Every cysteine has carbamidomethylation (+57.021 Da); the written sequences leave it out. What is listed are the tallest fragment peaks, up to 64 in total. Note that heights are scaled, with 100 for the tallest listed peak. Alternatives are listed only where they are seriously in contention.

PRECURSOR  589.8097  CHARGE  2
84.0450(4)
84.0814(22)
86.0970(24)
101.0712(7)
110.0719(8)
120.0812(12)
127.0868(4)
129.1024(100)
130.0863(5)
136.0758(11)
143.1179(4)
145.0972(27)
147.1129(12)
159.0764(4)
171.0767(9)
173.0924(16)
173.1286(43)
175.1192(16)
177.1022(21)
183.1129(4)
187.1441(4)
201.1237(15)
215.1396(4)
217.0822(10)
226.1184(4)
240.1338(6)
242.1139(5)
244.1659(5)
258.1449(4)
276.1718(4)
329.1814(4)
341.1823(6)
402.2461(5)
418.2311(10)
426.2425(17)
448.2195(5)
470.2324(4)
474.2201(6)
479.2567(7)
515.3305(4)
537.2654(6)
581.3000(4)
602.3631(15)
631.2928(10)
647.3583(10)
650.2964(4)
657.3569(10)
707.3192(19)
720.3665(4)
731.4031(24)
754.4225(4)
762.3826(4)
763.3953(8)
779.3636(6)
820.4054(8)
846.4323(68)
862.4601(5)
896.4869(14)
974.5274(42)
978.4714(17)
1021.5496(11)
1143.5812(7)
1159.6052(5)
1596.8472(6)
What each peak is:
y1+	175.1192
y3+	402.2461
y4+	515.3305
y5+	602.3631
y6+	731.4031
y7+	846.4323
y8+	974.5274
b4+	448.2195
y8-NH3++	479.2567
a2+	177.1022
parent-NH3++	581.3000
int. SIQ	329.1814
imm E-H2O	84.0450
imm K-NH3	84.0814
imm L/I	86.0970
imm Q	101.0712
imm F	120.0812
Match: GFKDESIQVR
Reliability: 99%
Molecular formula: C51H83N15O17 | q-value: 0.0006 | Neutral mass: 1177.605 Da | Order not fixed by the main ion series: G1-F2, Q8-V9

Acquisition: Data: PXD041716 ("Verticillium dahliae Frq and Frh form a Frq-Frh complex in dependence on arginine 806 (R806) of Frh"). Source species: Verticillium dahliae JR2. Recorded for this sample: strain: JR2; material: mycelium; medium: simulated xylem medium; time: 2 days; extract: GFP pull-down eluate. Protease for the digest: trypsin. Spectrometer: Q Exactive HF. Fragment peaks have been charge-reduced to 1+ wherever their charge could be determined.